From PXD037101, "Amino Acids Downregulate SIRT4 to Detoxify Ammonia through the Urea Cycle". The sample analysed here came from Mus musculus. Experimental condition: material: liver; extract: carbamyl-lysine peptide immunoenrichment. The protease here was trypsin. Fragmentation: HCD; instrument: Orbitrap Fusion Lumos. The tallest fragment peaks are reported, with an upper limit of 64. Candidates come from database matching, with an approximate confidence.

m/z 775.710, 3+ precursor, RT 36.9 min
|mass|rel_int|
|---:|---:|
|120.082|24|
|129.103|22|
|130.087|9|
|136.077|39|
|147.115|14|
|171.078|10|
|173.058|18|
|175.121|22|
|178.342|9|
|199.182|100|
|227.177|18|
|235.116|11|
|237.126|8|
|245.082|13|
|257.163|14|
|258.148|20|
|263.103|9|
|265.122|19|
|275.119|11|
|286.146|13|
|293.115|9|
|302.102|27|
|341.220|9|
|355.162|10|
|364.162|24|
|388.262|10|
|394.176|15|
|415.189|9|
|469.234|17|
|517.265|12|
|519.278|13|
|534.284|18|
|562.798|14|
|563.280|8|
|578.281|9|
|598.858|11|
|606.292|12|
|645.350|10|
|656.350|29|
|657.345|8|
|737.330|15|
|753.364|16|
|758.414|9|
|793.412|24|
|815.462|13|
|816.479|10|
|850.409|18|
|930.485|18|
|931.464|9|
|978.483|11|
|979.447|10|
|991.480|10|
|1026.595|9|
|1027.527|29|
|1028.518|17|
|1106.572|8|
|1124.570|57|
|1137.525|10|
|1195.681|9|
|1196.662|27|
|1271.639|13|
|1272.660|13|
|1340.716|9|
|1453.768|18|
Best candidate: LLGDEYTFDFPPHHHMIQK
Conf.: 99%
Modified residues: none
Monoisotopic mass: 2324.1048 Da
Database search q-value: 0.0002
Species: Mus musculus
Annotated peaks:
a2 199.182
y9 1124.570
imm. Y 136.077
y5 656.350
y8 1027.527
int(GDE) 302.102
y6 793.412
imm. F 120.082
y1-H2O 129.103
y2-NH3 258.148
y7 930.485
b2 227.177
int(PPHH) 469.234
int(PHHHMI) 753.364
int(PPHHHM) 737.330
y1 147.115
y2-H2O 257.163
y9²⁺ 562.798
y10 1271.639
int(PPHHH) 606.292
y3 388.262
y1-NH3 130.087